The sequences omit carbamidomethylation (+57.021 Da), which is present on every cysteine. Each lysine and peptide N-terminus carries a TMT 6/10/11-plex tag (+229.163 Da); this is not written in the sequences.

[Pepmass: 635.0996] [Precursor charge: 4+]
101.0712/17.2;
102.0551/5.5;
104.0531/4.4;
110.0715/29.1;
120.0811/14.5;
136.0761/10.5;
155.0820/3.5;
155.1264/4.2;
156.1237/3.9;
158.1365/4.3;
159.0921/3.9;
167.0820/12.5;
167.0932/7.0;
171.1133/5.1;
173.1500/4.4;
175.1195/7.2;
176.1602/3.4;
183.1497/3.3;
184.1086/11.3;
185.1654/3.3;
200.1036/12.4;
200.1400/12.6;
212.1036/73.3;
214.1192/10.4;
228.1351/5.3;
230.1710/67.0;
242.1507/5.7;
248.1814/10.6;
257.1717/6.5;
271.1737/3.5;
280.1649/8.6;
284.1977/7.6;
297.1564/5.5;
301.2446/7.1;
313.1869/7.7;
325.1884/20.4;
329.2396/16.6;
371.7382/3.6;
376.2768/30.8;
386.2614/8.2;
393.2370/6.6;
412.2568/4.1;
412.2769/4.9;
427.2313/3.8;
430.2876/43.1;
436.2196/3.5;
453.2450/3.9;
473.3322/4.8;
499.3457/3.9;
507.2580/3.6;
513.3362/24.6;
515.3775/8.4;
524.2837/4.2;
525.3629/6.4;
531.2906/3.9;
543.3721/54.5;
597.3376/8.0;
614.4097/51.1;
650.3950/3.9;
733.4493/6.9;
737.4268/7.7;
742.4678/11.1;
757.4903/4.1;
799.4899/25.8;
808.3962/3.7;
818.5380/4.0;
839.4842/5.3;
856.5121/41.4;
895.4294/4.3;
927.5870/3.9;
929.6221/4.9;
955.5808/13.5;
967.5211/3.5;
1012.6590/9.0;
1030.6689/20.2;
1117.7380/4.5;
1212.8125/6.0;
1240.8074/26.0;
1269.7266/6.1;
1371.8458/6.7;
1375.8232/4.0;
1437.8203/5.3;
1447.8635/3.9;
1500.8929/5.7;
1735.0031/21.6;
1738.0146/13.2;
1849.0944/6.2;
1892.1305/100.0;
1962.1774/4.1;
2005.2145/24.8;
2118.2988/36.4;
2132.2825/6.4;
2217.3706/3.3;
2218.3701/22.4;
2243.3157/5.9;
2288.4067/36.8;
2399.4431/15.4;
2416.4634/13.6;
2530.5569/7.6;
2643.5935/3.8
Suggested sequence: AKTGLTPLMEAASGGYAEVGR (prob. 0.90)
Precursor mass error: -1.3 ppm
Bonds covered: 9 of 20
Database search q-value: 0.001
Observed mass: 2536.369 Da
Order not shown by the fragments: A1-L5, P7-L8, G14-Y16, A17-G20
Ion assignments:
* 102.0551 = Imm-E
* 104.0531 = Imm-M
* 136.0761 = Imm-Y
* 175.1195 = y1
* 230.1710 = whole tag
* 531.2906 = y5
* 808.3962 = y8
* 895.4294 = y9
* 929.6221 = b5
* 1012.6590 = b6-H2O
* 1030.6689 = b6
* 1212.8125 = a8
* 1240.8074 = b8
* 1371.8458 = b9
* 1500.8929 = b10

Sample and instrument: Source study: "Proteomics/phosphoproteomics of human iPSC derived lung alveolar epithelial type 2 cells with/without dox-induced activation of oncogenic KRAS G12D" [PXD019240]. Sample organism: Homo sapiens. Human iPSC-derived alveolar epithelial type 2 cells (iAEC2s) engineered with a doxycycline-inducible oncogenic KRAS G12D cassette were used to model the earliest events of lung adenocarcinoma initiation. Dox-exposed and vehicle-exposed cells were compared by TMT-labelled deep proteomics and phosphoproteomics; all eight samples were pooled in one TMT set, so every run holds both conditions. Recorded for this sample: strain: iPSC line with NKX2-1 GFP and SFTPC tdTomato reporters; material: iPSC-derived alveolar epithelial type 2 cells; genotype: doxycycline-inducible KRAS G12D in AAVS1; extract: whole proteome; tmt mix: doxycycline vs vehicle. Proteins were proteolysed with trypsin. Source instrument: Q Exactive HF-X. Where isotope peaks gave a fragment's charge, it was converted to its singly charged m/z.